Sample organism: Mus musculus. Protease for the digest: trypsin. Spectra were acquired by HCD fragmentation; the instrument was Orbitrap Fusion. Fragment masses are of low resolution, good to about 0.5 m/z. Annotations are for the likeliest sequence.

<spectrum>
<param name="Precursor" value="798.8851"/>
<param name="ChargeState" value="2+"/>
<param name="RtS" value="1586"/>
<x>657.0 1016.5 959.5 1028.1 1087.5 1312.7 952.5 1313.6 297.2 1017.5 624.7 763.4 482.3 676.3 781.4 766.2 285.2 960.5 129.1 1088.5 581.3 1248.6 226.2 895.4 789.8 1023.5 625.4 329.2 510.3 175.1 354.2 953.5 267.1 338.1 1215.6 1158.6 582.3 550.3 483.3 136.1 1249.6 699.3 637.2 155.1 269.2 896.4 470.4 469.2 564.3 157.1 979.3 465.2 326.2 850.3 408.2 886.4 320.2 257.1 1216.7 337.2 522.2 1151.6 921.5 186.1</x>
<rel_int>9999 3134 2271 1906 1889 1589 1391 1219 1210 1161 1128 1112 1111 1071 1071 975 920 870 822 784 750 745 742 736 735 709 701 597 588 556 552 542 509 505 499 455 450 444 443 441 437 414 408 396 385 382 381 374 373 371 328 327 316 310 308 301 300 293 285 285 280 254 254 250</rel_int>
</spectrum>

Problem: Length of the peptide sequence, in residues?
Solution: The peptide is 17 residues long.

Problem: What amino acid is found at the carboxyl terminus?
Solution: R = arginine.

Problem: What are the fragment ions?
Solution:
657.0  y14 2+
1016.5  y10
959.5  y9
1087.5  y11
1312.7  y14
1313.6  y14 isotope
1017.5  y10 isotope
763.4  y7
482.3  a6
676.3  y6
285.2  b3
960.5  y9 isotope
129.1  a2
1088.5  y11 isotope
581.3  b7
329.2  y3
510.3  b6
175.1  y1
354.2  a4
267.1  b3-H2O
1215.6  y13
1158.6  y12
564.3  b7-NH3
257.1  a3
1216.7  y13 isotope
921.5  b11

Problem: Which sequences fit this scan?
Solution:
  VGQPGAAGPVSPM[Oxidation]CPGR	99%

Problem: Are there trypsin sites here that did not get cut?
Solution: Zero missed sites.

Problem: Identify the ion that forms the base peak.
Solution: m/z 657.0 is identified as y14 2+, representing the last 14 residues (PGAAGPVSPMCPGR), charge 2+.